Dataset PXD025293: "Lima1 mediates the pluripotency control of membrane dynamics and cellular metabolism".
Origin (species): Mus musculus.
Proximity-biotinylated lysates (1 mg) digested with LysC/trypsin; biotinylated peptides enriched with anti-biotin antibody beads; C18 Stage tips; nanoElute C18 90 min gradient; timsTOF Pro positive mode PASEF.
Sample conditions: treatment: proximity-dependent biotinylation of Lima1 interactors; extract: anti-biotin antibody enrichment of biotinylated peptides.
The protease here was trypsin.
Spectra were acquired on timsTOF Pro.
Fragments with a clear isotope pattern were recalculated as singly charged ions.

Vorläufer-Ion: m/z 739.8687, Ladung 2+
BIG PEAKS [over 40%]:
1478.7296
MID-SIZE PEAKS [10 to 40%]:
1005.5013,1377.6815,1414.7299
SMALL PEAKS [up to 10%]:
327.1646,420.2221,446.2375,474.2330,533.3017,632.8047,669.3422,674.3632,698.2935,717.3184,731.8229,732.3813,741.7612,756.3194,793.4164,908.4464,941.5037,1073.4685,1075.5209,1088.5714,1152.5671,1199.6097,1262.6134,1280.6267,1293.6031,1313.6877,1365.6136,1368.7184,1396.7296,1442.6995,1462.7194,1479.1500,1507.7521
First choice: TPQFPDM[Oxidation]ILSASR
Estimated probability: 99%
Formula: C64H103N17O21S
Calculated mass: 1477.7235 Da
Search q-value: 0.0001
Protein's organism: Mus musculus
Neutral mass: 1477.723 Da
Order not fixed by the main ion series: M7-I8, S10-R13
Peak labels:
327.16 b3
420.22 y4
446.24 a4
474.23 b4
533.30 y5
793.42 y7
908.45 y8
941.50 y9-CH4SO
1005.50 y9
1088.57 y10-CH4SO
1152.57 y10
1262.61 y11-H2O
1280.63 y11
1313.69 y12-CH4SO
1377.68 y12
1478.73 precursor